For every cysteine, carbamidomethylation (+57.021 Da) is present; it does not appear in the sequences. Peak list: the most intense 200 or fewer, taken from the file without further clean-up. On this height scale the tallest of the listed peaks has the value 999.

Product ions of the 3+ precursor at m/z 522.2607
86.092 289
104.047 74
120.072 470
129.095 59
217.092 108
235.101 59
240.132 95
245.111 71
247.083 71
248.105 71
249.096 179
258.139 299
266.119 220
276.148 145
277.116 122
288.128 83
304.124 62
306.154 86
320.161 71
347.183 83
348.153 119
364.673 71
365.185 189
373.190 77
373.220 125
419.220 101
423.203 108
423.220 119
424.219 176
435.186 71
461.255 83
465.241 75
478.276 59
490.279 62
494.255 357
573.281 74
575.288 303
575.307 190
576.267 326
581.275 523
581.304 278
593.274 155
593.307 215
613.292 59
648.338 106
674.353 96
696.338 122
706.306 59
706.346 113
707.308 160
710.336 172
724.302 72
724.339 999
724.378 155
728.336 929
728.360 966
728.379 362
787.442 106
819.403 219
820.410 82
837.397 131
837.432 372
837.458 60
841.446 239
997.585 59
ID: QHVLDMLFSAFEK [confident]
Modified residues: none
Formula: C72H109N17O20S
Calculated mass: 1563.7755 Da
Error: -9.8 ppm
Matched intensity: 47%
Bonds covered: 7 of 12
Precursor neutral mass: 1563.760 Da
Residues the ladder does not order: Q1-L4, F11-K13
Matched peaks:
249.096: b2-17
277.116: int. FE
347.183: b3-18
348.153: int. AFE
419.220: b7^2
423.220: y3
435.186: int. SAFE
461.255: b4-17
478.276: b4
494.255: y4
575.288: b5-18
576.267: b5-17
581.304: y5
593.307: b5
706.346: b6-18
707.308: b6-17
710.336: y6-18
724.339: b6
728.360: y6
819.403: b7-18
820.410: b7-18 iso1
837.432: b7
841.446: y7

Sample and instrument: Taxonomy: Homo sapiens. Recorded for this sample: strain: 201B7 induced pluripotent stem cell line (passage 32); material: cell lysate tryptic digest. The proteins underwent trypsin digestion. Which instrument? TripleTOF 5600.